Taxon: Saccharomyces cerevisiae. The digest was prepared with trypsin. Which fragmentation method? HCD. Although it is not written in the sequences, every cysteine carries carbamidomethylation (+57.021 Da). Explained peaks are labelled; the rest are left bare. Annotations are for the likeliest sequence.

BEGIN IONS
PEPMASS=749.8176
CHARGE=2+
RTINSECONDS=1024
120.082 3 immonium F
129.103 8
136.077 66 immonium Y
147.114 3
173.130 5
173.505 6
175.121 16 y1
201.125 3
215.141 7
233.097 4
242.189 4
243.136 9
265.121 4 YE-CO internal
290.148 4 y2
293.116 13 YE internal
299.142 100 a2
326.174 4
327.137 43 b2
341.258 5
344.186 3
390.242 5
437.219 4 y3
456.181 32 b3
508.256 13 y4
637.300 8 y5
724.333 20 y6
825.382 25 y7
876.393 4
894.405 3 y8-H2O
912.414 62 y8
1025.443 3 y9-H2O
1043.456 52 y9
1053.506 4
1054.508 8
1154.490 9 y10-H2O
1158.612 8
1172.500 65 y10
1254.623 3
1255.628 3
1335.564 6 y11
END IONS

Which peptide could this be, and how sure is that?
{"YYEMSTSEAFDR": 0.99}

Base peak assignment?
That peak, m/z 299.142, is a2: the first 2 residues (YY), charge 1+, minus CO.